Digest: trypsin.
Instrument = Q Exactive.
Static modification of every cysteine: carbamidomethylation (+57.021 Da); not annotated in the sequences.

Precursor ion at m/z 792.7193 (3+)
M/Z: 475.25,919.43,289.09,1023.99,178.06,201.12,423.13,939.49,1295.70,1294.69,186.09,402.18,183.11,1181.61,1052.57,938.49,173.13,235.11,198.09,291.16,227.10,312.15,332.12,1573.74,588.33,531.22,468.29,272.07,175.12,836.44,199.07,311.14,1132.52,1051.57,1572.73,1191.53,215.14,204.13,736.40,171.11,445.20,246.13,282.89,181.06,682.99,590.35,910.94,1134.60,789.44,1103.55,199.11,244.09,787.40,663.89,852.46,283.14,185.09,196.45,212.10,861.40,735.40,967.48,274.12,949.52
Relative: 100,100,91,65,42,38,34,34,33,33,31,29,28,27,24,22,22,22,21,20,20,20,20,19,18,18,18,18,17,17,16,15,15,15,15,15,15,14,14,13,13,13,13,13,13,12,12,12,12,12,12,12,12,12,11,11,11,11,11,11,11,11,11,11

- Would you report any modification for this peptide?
  Nope.

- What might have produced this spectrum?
  * LSEPEVGRPEDEAMTFLPSSGK, 0.99

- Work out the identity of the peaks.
  204.13 y2; 291.16 y3; 475.25 y5; 588.33 y6; 735.40 y7; 836.44 y8; 967.48 y9; 861.40 y16²⁺; 910.94 y17²⁺; 1023.99 y19²⁺; 682.99 y19³⁺; 201.12 b2; 183.11 b2-H2O; 312.15 b3-H2O; 173.13 a2
Likely co-fragmented peptide: CQLEISFNTLQTK, 2+, precursor 791.40. Ions: 289.09 b2; 402.18 b3; 531.22 b4; 590.35 y5; 938.49 y8; 1051.57 y9